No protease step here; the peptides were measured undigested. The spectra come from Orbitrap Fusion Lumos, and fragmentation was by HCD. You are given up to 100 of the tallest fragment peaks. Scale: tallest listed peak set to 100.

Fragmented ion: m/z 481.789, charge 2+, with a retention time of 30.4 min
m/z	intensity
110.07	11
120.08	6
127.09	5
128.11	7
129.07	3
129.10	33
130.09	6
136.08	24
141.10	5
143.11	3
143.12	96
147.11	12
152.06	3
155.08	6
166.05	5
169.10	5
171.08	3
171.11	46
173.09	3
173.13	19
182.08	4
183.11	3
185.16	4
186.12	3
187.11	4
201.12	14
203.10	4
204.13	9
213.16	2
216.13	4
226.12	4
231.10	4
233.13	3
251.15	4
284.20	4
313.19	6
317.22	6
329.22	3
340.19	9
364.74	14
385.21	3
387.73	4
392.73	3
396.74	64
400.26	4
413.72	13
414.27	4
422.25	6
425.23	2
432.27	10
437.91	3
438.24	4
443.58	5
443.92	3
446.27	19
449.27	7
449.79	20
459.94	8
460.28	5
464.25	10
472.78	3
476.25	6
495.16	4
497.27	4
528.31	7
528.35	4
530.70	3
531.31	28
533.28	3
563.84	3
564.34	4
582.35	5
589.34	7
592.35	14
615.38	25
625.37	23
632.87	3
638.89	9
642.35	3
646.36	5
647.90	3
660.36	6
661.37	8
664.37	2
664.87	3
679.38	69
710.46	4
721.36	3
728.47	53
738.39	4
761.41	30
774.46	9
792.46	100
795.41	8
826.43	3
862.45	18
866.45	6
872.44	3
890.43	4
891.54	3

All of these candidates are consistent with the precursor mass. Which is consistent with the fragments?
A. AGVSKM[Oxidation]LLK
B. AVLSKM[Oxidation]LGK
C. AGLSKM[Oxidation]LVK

The answer is B, AVLSKM[Oxidation]LGK. Matched b and y ions by option: 4 for A, 14 for B and 4 for C.

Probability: 99%
Peaks accounted for:
  792.46 y7
  143.12 a2
  679.38 y6
  396.74 y7++
  728.47 y7-CH4SO
  171.11 b2
  129.10 y1-H2O
  615.38 y6-CH4SO
  449.79 precursor-CH4SO++
  173.13 internal LS-CO
  446.27 y8++
  364.74 y7-CH4SO++
  201.12 internal LS
  592.35 y5
  147.11 y1
  464.25 y4
  340.19 y6++
  774.46 y7-H2O
  204.13 y2
  661.37 y6-H2O
  130.09 y1-NH3
  317.22 y3
  476.25 internal LSKM[Oxidation]
  646.36 b6
  185.16 internal VL-CO
  387.73 y7-H2O++
  216.13 internal SK
  284.20 b3
  400.26 y4-CH4SO
  528.35 y5-CH4SO
  414.27 y8-CH4SO++
  187.11 y2-NH3
  186.12 y2-H2O
  472.78 precursor-H2O++
  183.11 internal LS-H2O
  329.22 internal LSK
  891.54 y8
  213.16 internal VL